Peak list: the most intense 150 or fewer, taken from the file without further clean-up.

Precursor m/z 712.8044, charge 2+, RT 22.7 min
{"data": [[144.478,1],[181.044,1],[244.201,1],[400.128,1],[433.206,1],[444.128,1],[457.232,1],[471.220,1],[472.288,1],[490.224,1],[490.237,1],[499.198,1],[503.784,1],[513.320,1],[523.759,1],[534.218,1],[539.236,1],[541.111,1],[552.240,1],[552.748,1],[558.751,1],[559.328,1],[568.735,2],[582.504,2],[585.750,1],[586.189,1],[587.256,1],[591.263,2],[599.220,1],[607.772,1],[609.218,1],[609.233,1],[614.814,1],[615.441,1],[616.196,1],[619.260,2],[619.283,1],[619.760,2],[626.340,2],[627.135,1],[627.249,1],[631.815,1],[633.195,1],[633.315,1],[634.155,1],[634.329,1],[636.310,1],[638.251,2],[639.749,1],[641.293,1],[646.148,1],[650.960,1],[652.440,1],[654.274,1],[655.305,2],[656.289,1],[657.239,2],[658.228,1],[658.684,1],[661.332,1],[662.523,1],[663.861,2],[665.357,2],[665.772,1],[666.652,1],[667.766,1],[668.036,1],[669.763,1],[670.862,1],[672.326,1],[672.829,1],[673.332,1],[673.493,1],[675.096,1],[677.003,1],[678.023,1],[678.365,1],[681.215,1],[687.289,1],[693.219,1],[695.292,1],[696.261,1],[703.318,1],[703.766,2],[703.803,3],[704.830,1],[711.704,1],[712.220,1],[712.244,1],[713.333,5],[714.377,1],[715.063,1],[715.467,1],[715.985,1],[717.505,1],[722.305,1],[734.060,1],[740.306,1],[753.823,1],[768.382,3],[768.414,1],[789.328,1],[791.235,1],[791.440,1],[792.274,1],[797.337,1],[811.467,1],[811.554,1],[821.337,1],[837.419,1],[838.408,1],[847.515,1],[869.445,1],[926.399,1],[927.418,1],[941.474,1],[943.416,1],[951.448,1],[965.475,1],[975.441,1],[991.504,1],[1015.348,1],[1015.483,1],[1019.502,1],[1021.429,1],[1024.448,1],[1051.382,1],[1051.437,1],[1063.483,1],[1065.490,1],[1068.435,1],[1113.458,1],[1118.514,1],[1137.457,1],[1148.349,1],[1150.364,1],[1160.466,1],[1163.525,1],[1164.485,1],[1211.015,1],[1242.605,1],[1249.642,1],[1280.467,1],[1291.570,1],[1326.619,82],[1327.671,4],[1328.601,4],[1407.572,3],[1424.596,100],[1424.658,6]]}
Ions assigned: y4 (433.21), y5 +G (490.22), y8 +RIS(+79.97) (926.40), b3 +GY(+79.97)V (400.13), b4 +V (499.20), b5 +R (655.31), b6 +I (768.38), b11++ (639.75), y7-H3PO4 (672.33), b9-H3PO4 (951.45), b10-H3PO4 (1065.49), precursor-H2O++ (703.80), precursor (1424.60), y7-H3PO4 M+1 (673.33)
Top candidate: GY(+79.97)VVRIS(+79.97)GGNDK
Match confidence: 0.90
PTMs: phosphorylation on Y2 and phosphorylation on S7; Chemical formula: C54H91N17O24P2; Bond coverage: 7 of 11; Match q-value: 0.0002; Protein: Small ribosomal subunit protein eS6 (RPS6, P62753); Location: 47-58; Species: Homo sapiens

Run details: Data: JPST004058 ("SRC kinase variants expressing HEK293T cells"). The sample was prepared from Homo sapiens. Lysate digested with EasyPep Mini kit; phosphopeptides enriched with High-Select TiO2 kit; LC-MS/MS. Experimental condition: strain: HEK293T; material: cell lysate; extract: TiO2 phosphopeptide enrichment. Protease for the digest: trypsin.